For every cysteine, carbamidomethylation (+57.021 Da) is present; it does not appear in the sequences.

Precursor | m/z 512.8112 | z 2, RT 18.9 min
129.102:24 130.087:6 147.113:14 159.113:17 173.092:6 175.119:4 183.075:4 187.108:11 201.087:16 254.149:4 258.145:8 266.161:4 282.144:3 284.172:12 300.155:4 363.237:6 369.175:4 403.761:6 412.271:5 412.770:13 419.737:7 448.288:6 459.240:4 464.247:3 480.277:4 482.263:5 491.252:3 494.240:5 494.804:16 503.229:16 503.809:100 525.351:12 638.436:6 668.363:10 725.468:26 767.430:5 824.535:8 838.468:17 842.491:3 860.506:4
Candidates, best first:
1) EAVSILKHK (prob. 99%)
Elemental formula: C46H81N13O13 | Mass error: +0.2 ppm | Cleavages seen: 8 of 8 | Measured neutral mass: 1023.608 Da
Marked peaks: 129.102 -> y_1-H2O, 130.087 -> y_1-NH3, 147.113 -> y_1, 159.113 -> internal VS-CO, 173.092 -> a_2, 183.075 -> b_2-H2O, 187.108 -> internal VS, 201.087 -> b_2, 258.145 -> internal AVS, 266.161 -> y_2-H2O, 282.144 -> b_3-H2O, 284.172 -> y_2, 300.155 -> b_3, 363.237 -> y_6²⁺, 369.175 -> b_4-H2O, 412.271 -> y_3, 412.770 -> y_7²⁺, 448.288 -> y_8²⁺, 482.263 -> b_5-H2O, 503.809 -> p-H2O²⁺, 525.351 -> y_4, 638.436 -> y_5, 725.468 -> y_6, 824.535 -> y_7, 860.506 -> b_8-H2O

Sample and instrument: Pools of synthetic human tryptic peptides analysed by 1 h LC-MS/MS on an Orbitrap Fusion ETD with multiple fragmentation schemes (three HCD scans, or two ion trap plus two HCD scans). Experimental condition: run type: standard. MS/MS fragmentation: HCD. Source: synthetic peptides.